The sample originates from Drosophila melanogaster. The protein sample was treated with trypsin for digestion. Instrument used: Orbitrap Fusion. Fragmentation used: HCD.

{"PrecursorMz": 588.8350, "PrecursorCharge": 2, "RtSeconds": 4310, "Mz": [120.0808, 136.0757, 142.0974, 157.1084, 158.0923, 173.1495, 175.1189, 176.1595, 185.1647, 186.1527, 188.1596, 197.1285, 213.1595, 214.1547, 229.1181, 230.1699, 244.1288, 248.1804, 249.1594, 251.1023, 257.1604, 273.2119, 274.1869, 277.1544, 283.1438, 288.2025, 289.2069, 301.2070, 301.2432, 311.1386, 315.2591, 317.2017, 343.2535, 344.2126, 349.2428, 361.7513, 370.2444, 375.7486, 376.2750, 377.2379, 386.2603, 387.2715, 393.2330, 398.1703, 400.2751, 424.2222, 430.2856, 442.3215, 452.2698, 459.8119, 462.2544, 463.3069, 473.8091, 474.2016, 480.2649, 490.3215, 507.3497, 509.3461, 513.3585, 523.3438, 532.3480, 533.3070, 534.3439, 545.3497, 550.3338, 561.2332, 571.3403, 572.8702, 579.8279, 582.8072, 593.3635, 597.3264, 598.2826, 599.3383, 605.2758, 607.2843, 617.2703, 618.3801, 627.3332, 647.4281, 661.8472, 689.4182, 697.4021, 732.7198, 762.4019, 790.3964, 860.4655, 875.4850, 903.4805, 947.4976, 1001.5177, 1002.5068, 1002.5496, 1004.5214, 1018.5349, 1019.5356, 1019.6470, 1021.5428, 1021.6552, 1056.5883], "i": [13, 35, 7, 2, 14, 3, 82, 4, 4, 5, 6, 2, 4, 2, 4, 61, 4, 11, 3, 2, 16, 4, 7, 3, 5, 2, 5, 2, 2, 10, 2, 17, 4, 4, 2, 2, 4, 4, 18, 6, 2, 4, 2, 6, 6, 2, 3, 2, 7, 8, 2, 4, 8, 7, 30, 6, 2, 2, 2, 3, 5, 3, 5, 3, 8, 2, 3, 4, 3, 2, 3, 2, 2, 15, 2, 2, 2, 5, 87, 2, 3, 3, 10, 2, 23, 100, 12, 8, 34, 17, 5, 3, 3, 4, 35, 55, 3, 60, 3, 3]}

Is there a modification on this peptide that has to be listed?
Yes, the peptide bears a TMT 6/10/11-plex tag on the N-terminus.

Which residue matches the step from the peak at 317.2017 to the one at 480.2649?
The gap comes to 163.0632. The residue that fits is tyrosine (Y), residue mass 163.0633.

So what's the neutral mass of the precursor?
1175.655 Da, where the mass equals 2 times (m/z − 1.00728).

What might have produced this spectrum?
[TMT6plex]-SYFYIVR, very strong, 99%

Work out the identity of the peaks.
120.08 [imm. F]; 136.08 [imm. Y]; 157.11 [y1-H2O]; 158.09 [y1-NH3]; 175.12 [y1]; 185.16 [int. IV-CO]; 213.16 [int. IV]; 230.17 [whole tag]; 249.16 [int. YI-CO]; 257.16 [y2-NH3]; 274.19 [y2]; 277.15 [int. YI]; 283.14 [int. YF-CO]; 289.21 [a1]; 311.14 [int. YF]; 317.20 [b1]; 370.24 [y3-NH3]; 387.27 [y3]; 424.22 [int. FYI]; 452.27 [a2]; 462.25 [b2-H2O]; 474.20 [int. YFY]; 480.26 [b2]; 533.31 [y4-NH3]; 550.33 [y4]; 579.83 [prec-H2O++]; 599.34 [a3]; 627.33 [b3]; 697.40 [y5]; 762.40 [a4]; 790.40 [b4]; 860.47 [y6]; 875.49 [a5]; 903.48 [b5]; 1002.55 [b6]

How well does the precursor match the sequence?
m/z calculated: 588.8344. Resulting error: +1.1 ppm.

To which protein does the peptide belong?
dynamin GTPase (Drp1, Q8IHG0), residues 652 to 658.